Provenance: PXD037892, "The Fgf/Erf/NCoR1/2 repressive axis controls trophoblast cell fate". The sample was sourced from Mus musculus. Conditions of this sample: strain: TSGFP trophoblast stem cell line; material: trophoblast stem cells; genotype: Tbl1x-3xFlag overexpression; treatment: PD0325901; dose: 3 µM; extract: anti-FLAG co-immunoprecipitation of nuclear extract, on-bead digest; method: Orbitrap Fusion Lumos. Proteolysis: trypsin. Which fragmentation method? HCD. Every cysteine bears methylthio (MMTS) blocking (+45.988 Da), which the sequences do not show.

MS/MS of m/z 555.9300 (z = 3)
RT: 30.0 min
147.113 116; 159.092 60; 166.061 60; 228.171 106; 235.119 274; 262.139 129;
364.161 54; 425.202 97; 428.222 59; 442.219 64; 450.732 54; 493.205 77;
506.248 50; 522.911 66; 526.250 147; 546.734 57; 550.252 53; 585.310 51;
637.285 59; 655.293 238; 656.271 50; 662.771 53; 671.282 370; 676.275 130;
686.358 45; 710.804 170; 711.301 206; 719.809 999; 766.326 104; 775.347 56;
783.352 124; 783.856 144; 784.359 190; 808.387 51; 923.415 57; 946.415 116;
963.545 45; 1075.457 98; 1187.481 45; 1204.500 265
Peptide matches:
#1 VKPHEEYQETYDK	almost certain, 99%
Matched intensity: 87%
Cleavages seen: 12 of 12
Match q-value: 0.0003
Protein match: H/ACA ribonucleoprotein complex subunit 2 (Nhp2, Q9CRB2)
Protein positions: 129-141
Protein's organism: Mus musculus
Measured neutral mass: 1664.768 Da
Specificity: one end was not made by the enzyme
Peak labels: 147.113 is y1+ | 228.171 is b2+ | 235.119 is int PH | 262.139 is y2+ | 364.161 is int PHE | 425.202 is y3+ | 442.219 is b7++ | 493.205 is int PHEE | 506.248 is b8++ | 522.911 is y12+++ | 526.250 is y4+ | 550.252 is precursor-NH3+++ | 637.285 is y5-H2O+ | 655.293 is y5+ | 656.271 is int PHEEY | 662.771 is y10-NH3++ | 671.282 is y10++ | 710.804 is y11-H2O++ | 711.301 is y11-NH3++ | 719.809 is y11++ | 766.326 is y6-NH3+ | 775.347 is y12-NH3++ | 783.352 is y6+ | 783.856 is y12++ | 784.359 is y12++ M+1 | 946.415 is y7+ | 1075.457 is y8+ | 1187.481 is y9-NH3+ | 1204.500 is y9+